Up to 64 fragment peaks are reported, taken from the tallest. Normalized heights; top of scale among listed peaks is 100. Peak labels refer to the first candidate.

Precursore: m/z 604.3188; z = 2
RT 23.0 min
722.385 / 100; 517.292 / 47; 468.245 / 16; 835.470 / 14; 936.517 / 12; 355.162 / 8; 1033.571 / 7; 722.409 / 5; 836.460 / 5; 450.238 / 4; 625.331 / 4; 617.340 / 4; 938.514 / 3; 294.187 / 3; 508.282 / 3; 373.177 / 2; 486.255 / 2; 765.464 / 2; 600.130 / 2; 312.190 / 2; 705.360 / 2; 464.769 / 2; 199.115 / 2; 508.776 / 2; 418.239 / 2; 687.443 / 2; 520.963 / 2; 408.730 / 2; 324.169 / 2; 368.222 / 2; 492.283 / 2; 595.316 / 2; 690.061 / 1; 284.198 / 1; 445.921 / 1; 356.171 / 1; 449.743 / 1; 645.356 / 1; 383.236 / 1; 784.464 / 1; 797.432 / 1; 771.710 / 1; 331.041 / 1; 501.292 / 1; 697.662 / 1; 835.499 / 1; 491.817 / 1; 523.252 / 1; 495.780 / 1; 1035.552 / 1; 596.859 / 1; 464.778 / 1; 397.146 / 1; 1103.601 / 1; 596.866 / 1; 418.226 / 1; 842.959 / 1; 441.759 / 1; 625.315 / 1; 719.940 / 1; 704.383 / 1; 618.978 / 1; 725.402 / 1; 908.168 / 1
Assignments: y5 (625.331) | y6 (722.385) | y7 (835.470) | y7++ (418.239) | y8 (936.517) | y9 (1033.571) | y9++ (517.292) | b4 (373.177) | b5 (486.255) | y6-NH3 (705.360) | y9-H2O++ (508.282) | y9-NH3++ (508.776) | b4-H2O (355.162) | b5-H2O (468.245) | precursor-H2O++ (595.316) | int(PSRLY) (617.340)
ID: SSPTIPSRLYS - 0.99
Modifications: none
Chemical formula: C53H86N14O18
Mass error: -1.2 ppm
Explained intensity: 74%
Backbone bonds with an ion: 5 of 10
Order not shown by the fragments: S7-S11

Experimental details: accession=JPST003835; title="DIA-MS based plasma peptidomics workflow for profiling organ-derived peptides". The origin of the sample is Mus musculus. The sample: material: liver; extract: endogenous peptide extract. The samples were not digested with a protease. The data come from timsTOF HT.